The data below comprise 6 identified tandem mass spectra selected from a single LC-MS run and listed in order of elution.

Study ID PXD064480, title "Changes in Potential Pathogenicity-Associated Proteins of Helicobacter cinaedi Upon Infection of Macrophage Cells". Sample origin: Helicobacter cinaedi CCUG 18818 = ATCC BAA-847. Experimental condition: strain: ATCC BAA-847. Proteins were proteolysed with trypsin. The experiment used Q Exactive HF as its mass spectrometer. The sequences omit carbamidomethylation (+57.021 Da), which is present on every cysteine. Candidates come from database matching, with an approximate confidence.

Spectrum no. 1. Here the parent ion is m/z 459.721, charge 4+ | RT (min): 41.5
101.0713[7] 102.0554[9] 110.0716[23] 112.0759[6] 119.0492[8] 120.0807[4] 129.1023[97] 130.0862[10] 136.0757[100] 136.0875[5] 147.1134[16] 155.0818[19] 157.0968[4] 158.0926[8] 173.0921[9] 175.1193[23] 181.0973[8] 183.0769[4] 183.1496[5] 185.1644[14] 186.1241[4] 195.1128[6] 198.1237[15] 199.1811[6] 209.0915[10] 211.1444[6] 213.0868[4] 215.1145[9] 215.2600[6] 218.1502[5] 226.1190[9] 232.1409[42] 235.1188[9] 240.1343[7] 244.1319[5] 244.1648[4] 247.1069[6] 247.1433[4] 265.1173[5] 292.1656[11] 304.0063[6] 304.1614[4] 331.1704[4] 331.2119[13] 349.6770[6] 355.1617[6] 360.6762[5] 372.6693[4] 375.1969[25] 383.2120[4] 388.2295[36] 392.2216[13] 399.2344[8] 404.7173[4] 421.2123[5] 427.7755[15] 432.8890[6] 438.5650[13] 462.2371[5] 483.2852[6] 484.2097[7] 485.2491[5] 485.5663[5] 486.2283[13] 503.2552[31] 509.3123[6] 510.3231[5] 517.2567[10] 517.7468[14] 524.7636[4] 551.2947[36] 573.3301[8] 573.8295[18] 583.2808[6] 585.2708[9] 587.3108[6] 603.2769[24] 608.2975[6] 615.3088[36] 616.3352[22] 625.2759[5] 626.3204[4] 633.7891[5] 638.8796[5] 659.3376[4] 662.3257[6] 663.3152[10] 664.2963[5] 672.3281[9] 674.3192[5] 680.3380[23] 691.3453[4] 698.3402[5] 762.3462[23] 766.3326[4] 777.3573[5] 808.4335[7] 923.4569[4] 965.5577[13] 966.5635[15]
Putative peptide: EAYKEYQDKEYGVGR at M+1
Reliability: 0.99
Matched intensity: 36%
Assignments: 101.0713 Imm-Q; 102.0554 a1; 136.0757 Imm-Y; 158.0926 y1-NH3; 173.0921 a2; 175.1193 y1; 183.0769 b2-H2O; 215.1145 y2-NH3; 232.1409 y2; 331.2119 y3; 388.2295 y4; 404.7173 y7(2+); 421.2123 int(YKE); 462.2371 y8(2+); 517.2567 y9-H2O(2+); 517.7468 y9-NH3(2+); 551.2947 y5; 603.2769 b5-H2O; 633.7891 b10-H2O(2+); 662.3257 y6-H2O; 663.3152 y6-NH3; 672.3281 y11(2+); 680.3380 y6; 766.3326 b6-H2O; 808.4335 y7; 923.4569 y8

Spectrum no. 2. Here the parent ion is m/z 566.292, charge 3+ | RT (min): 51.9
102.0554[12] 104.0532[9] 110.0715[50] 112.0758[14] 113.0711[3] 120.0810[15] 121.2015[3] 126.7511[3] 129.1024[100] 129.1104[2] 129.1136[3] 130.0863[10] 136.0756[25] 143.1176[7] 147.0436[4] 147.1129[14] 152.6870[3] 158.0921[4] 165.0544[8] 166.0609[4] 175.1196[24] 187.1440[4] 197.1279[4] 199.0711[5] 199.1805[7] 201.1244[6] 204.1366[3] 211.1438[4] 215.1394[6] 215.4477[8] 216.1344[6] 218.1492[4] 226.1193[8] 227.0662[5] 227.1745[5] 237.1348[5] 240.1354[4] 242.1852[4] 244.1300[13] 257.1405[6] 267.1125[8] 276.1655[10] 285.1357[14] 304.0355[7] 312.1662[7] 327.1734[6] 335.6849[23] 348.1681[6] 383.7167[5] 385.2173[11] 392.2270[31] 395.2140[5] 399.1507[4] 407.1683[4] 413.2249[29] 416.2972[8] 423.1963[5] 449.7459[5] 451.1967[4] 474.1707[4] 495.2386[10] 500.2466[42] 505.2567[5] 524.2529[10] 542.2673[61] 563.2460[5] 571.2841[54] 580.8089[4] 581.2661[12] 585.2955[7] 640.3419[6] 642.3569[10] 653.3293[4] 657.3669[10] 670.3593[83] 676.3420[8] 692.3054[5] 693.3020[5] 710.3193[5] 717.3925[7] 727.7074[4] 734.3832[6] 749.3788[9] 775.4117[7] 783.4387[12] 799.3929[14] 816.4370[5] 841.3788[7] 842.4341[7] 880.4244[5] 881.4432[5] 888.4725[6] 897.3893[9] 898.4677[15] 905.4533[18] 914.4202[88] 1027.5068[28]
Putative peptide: RIN[Deamidated]DAVEDIKEHTR
Reliability: 0.90
Matched intensity: 54%
Assignments: 102.0554 Imm-E; 110.0715 Imm-H; 129.1136 a1; 158.0921 y1-NH3; 175.1196 y1; 242.1852 int(IK); 276.1655 y2; 327.1734 y5-NH3(2+); 335.6849 b6(2+); 383.7167 y6-NH3(2+); 385.2173 b3; 392.2270 y6(2+); 395.2140 y3-H2O; 413.2249 y3; 449.7459 y7(2+); 500.2466 b4; 505.2567 b9-H2O(2+); 524.2529 y4-H2O; 542.2673 y4; 571.2841 b5; 642.3569 a6; 653.3293 b6-NH3; 670.3593 b6; 783.4387 y6; 799.3929 b7; 881.4432 y7-NH3; 897.3893 b8-NH3; 898.4677 y7; 914.4202 b8; 1027.5068 b9

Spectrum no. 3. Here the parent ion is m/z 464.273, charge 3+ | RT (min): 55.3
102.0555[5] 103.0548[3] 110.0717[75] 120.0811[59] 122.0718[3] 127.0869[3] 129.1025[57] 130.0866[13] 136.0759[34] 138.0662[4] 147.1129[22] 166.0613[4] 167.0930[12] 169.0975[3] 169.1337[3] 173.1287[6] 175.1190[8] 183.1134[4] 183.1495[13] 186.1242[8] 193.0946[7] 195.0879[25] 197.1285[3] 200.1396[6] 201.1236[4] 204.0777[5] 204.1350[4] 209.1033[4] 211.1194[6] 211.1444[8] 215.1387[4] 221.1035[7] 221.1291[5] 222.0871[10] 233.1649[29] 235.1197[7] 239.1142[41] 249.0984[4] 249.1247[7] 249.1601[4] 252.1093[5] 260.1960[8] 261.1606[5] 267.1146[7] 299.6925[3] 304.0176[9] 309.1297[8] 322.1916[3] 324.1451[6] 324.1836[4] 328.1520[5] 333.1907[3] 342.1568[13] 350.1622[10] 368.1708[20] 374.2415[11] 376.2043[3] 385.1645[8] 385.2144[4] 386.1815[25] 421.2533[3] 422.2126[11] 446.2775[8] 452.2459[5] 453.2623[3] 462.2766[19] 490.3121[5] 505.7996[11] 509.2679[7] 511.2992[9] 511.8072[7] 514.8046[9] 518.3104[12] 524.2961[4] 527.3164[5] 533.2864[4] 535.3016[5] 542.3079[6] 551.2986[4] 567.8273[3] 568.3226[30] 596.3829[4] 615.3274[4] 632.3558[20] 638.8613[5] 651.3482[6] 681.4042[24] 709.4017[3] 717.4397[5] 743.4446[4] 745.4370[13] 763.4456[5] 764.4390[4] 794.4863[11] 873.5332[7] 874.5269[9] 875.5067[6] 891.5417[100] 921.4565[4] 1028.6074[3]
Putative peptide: IFTHPLIGHNLK at M+1
Reliability: 0.99
Matched intensity: 54%
Assignments: 110.0717 Imm-H; 120.0811 Imm-F; 129.1025 y1-H2O; 130.0866 y1-NH3; 147.1129 y1; 233.1649 a2; 260.1960 y2; 261.1606 b2; 309.1297 int(GHN); 368.1708 int(FTH-H2O); 374.2415 y3; 386.1815 int(FTH); 421.2533 int(LIGH); 422.2126 int(IGHN); 446.2775 y8(2+); 511.2992 y4; 514.8046 y9(2+); 518.3104 int(PLIGH); 551.2986 y5-NH3; 568.3226 y5; 632.3558 int(PLIGHN); 638.8613 y11(2+); 681.4042 y6; 709.4017 b6; 794.4863 y7; 874.5269 y8-NH3; 891.5417 y8; 1028.6074 y9

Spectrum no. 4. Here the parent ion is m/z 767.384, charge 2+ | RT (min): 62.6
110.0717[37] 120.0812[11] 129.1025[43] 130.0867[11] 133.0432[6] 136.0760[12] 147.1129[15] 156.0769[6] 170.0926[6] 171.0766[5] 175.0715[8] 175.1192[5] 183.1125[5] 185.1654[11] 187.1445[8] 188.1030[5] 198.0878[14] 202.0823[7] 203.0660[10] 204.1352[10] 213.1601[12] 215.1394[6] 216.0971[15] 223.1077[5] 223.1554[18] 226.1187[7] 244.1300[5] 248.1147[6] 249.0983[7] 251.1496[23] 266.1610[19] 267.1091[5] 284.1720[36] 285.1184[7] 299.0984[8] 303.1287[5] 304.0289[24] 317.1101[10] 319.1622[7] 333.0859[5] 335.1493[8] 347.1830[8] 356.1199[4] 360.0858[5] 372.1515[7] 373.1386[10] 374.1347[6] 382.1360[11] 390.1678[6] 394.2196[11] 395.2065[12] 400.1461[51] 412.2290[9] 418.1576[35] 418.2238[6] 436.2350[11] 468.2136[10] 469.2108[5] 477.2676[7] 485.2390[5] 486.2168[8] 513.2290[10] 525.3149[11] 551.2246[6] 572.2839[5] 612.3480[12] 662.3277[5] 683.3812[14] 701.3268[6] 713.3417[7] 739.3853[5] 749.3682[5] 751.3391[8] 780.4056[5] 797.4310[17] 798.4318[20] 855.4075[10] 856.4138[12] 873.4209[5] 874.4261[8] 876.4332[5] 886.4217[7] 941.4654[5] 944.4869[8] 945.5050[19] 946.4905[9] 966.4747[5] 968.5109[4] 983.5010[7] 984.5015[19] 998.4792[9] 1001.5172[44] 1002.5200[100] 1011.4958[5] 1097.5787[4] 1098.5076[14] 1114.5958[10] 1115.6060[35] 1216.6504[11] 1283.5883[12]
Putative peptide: DSNTLGFNASLQHK at M+2
Reliability: 0.99
Matched intensity: 54%
Assignments: 110.0717 Imm-H; 120.0812 Imm-F; 129.1025 y1-H2O; 130.0867 y1-NH3; 147.1129 y1; 175.0715 a2; 203.0660 b2; 266.1610 y2-H2O; 284.1720 y2; 285.1184 int(SNT-H2O); 299.0984 b3-H2O; 303.1287 int(SNT); 317.1101 b3; 394.2196 y3-H2O; 395.2065 y3-NH3; 400.1461 b4-H2O; 412.2290 y3; 418.1576 b4; 513.2290 b5-H2O; 525.3149 y4; 612.3480 y5; 683.3812 y6; 780.4056 y7-NH3; 797.4310 y7; 798.4318 y7 M+1; 944.4869 y8; 983.5010 y9-H2O; 984.5015 y9-NH3; 1001.5172 y9; 1002.5200 y9 M+1; 1097.5787 y10-NH3; 1114.5958 y10; 1115.6060 y10 M+1

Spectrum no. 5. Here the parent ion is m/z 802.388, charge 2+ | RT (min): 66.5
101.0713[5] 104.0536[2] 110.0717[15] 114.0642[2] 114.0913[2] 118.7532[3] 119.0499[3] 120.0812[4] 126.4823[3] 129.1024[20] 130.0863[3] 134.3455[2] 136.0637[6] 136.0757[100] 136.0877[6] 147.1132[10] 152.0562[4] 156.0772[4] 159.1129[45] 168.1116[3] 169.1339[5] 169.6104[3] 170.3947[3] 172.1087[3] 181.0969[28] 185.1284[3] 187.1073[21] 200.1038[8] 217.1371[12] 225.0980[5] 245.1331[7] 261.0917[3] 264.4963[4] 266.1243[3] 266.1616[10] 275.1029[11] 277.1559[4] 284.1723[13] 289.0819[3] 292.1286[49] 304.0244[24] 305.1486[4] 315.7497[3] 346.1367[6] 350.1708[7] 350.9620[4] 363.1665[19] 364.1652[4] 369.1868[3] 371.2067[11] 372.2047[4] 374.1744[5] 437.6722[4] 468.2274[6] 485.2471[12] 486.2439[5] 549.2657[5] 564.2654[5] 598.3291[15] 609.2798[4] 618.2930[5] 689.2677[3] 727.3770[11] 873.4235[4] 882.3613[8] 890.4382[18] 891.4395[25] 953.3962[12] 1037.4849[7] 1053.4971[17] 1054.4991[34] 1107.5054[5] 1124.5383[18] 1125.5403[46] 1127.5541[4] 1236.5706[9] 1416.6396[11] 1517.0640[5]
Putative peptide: SVYQAYYELNSHK at M+2
Reliability: 0.99
Matched intensity: 68%
Assignments: 101.0713 Imm-Q; 110.0717 Imm-H; 129.1024 y1-H2O; 130.0863 y1-NH3; 136.0757 Imm-Y; 147.1132 y1; 159.1129 a2; 172.1087 int(QA-CO); 187.1073 b2; 200.1038 int(QA); 225.0980 int(SH); 266.1616 y2-H2O; 284.1723 y2; 292.1286 int(YQ); 350.1708 b3; 363.1665 int(YQA); 371.2067 y3; 468.2274 y4-NH3; 485.2471 y4; 549.2657 b5; 598.3291 y5; 618.2930 y10-NH3(2+); 727.3770 y6; 873.4235 y7-NH3; 890.4382 y7; 891.4395 y7 M+1; 1053.4971 y8; 1054.4991 y8 M+1; 1107.5054 y9-NH3; 1124.5383 y9; 1125.5403 y9 M+1

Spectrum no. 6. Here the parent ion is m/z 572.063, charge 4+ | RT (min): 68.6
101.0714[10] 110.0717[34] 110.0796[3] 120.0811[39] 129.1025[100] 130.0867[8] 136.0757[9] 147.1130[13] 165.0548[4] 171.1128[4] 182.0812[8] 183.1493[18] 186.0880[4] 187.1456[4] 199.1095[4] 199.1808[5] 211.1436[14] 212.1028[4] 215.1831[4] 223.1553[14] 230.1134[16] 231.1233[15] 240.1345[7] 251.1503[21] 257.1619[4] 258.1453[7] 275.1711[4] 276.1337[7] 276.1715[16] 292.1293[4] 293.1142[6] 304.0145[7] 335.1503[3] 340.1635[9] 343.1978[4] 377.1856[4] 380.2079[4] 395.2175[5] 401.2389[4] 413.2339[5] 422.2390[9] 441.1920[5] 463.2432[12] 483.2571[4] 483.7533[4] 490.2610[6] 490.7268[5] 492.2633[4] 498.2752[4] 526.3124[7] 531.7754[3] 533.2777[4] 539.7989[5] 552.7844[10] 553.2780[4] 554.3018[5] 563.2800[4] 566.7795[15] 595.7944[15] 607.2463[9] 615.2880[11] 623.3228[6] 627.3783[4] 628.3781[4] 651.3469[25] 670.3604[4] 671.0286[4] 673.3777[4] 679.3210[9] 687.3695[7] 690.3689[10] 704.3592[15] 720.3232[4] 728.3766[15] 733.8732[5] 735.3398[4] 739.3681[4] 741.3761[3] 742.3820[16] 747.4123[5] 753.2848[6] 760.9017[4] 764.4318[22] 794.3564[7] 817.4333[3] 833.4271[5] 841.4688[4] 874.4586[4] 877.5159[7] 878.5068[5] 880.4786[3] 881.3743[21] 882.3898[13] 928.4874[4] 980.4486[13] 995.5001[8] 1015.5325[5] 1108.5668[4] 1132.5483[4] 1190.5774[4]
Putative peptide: FKHLFKPENEHIITQFQK at M+1
Reliability: 0.99
Matched intensity: 45%
Assignments: 101.0714 Imm-Q; 110.0717 Imm-H; 120.0811 Imm-F; 129.1025 y1-H2O; 130.0867 y1-NH3; 147.1130 y1; 257.1619 y2-H2O; 258.1453 y2-NH3; 275.1711 y2; 276.1715 b2; 343.1978 b8(3+); 377.1856 int(TQF); 395.2175 b3-H2O; 401.2389 b6(2+); 413.2339 b3; 422.2390 y3; 526.3124 b4; 533.2777 y4-NH3; 607.2463 int(PENEH); 651.3469 y5; 670.3604 y16(3+); 673.3777 b5; 704.3592 b11(2+); 733.8732 y12-NH3(2+); 742.3820 y12(2+); 747.4123 y6-NH3; 760.9017 b12(2+); 764.4318 y6; 817.4333 b13(2+); 877.5159 y7